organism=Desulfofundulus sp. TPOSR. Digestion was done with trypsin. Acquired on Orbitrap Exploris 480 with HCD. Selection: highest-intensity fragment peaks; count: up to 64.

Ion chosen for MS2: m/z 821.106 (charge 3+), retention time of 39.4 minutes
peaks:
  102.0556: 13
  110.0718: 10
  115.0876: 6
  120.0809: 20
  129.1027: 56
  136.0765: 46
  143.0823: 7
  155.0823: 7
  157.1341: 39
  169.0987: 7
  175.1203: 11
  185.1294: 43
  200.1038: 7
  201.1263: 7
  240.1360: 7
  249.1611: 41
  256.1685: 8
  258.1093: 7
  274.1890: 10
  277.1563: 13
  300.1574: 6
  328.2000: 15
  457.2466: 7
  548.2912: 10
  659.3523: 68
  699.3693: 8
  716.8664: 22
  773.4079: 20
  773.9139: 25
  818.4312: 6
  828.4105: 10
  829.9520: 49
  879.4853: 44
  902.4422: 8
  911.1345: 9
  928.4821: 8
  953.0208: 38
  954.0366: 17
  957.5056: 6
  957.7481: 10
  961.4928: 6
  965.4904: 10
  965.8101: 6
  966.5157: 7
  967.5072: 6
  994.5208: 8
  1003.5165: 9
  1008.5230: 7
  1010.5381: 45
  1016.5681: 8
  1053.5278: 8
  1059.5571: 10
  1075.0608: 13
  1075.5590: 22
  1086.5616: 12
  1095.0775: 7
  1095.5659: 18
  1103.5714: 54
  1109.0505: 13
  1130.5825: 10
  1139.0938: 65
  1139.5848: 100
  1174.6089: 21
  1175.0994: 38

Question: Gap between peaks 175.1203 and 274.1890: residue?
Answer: They sit 99.0687 apart, and that matches valine (V) (residue mass 99.0684).

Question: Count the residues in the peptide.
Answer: Residue count: 22.

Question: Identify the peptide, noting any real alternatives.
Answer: LAAGEDFVLLDVRTPAEFNEVR
Probability: 90%
Other possibilities: none close

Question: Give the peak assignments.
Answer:
- 175.1203: y1
- 274.1890: y2
- 961.4928: y8
- 659.3523: y11^2
- 716.8664: y12^2
- 773.4079: y13^2
- 829.9520: y14^2
- 879.4853: y15^2
- 953.0208: y16^2
- 1010.5381: y17^2
- 1075.0608: y18^2
- 1103.5714: y19^2
- 1139.0938: y20^2
- 1174.6089: y21^2
- 185.1294: b2
- 256.1685: b3
- 1130.5825: y20-NH3^2
- 157.1341: a2
- 115.0876: AA-CO internal
- 143.0823: AA internal
- 169.0987: PA internal
- 200.1038: AAG internal
- 258.1093: AGE internal
- 102.0556: immonium E
- 120.0809: immonium F
- 773.9139: y13^2 isotope
- 1075.5590: y18^2 isotope

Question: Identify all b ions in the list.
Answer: b2 and b3.

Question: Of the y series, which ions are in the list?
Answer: y1, y2, y8, y11, y12, y13, y14, y15, y16, y17, y18, y19, y20 and y21.